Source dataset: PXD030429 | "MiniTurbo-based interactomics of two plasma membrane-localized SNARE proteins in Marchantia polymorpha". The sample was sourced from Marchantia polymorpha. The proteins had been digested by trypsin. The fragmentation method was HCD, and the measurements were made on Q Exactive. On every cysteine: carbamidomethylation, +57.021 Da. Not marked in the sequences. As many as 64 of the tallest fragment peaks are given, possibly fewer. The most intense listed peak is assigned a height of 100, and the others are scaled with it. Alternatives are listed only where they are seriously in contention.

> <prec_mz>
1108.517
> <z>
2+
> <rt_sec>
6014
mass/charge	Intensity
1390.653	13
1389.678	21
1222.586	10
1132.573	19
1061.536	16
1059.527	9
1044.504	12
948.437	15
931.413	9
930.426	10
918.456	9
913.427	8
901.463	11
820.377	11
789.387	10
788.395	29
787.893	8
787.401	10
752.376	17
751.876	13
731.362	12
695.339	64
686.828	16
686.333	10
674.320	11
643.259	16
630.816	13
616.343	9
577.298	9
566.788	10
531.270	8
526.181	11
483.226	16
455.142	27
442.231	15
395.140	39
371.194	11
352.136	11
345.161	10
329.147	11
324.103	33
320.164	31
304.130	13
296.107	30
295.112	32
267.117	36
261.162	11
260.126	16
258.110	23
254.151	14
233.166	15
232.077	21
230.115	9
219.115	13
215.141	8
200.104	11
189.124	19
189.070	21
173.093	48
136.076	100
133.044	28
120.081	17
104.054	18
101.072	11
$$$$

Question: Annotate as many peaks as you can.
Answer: 189.12 is y2 | 320.16 is y3 | 483.23 is y4 | 643.26 is y5 | 261.16 is b2 | 577.30 is b6 | 820.38 is b8 | 948.44 is b9 | 1061.54 is b10 | 1132.57 is b11 | 1389.68 is b13 | 674.32 is b7-NH3 | 930.43 is b9-H2O | 931.41 is b9-NH3 | 1044.50 is b10-NH3 | 233.17 is a2 | 230.12 is int(GTA) | 329.15 is int(AQE) | 345.16 is int(IAC) | 352.14 is int(YMG) | 371.19 is int(EQL) | 395.14 is int(ACY) | 442.23 is int(EQLA) | 455.14 is int(CYM) | 526.18 is int(ACYM) | 101.07 is Imm-Q | 104.05 is Imm-M | 120.08 is Imm-F | 133.04 is Imm-C(cam) | 136.08 is Imm-Y

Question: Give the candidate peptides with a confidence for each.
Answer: IFSGTANEQLAQEIACYMGL (prob. 90%)

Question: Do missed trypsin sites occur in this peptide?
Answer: None present.